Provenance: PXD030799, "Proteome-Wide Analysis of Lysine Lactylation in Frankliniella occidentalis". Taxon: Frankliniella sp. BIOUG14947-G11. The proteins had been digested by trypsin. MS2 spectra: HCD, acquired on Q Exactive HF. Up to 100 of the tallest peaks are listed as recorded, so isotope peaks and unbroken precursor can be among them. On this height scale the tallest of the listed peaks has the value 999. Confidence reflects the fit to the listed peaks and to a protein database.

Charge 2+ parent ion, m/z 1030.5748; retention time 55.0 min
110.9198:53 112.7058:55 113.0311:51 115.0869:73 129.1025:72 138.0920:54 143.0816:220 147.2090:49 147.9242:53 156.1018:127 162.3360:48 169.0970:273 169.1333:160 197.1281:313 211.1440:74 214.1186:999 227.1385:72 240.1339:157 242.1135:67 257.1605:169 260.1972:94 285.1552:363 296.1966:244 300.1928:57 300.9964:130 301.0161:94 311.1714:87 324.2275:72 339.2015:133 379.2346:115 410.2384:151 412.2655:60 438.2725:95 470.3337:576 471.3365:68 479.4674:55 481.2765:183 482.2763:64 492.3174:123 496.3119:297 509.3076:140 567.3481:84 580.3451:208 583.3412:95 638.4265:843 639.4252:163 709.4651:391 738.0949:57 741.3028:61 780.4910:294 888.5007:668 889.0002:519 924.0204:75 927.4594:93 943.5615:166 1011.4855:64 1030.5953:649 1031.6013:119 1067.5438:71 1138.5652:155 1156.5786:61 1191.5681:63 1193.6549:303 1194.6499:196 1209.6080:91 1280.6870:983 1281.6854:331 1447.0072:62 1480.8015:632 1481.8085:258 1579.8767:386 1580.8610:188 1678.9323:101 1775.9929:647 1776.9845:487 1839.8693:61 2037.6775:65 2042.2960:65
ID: AAAAPVVK[Lactyl]SYSYAAPAPIIK
How sure: 90%
Modified residues: lactylation on K8 | Chemical formula: C97H154N22O27 | Precursor mass error: -0.2 ppm | Backbone bonds with an ion: 14 of 19 | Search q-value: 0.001 | Specificity: one end was not made by the enzyme
What each peak is: 260.1972 (y2); 470.3337 (y4); 638.4265 (y6); 709.4651 (y7); 780.4910 (y8); 943.5615 (y9); 1193.6549 (y11); 1280.6870 (y12); 1480.8015 (y13); 1579.8767 (y14); 1678.9323 (y15); 1775.9929 (y16); 888.5007 (y16^2); 924.0204 (y17^2); 143.0816 (b2); 214.1186 (b3); 285.1552 (b4); 481.2765 (b6); 580.3451 (b7); 129.1025 (y1-18); 115.0869 (a2); 257.1605 (a4); 169.0970 (AP internal); 169.1333 (PV-28 internal); 197.1281 (PV internal); 211.1440 (PI internal); 240.1339 (AAP internal); 296.1966 (PVV internal); 300.1928 (VK[Lactyl] internal); 311.1714 (AAAP internal); 324.2275 (PII internal); 339.2015 (AAPV internal); 379.2346 (PAPI internal); 492.3174 (PAPII internal); 496.3119 (PVVK[Lactyl] internal); 583.3412 (PVVK[Lactyl]S internal); 471.3365 (y4 isotope); 482.2763 (b6 isotope); 639.4252 (y6 isotope); 889.0002 (y16^2 isotope); 1194.6499 (y11 isotope); 1281.6854 (y12 isotope); 1481.8085 (y13 isotope); 1776.9845 (y16 isotope)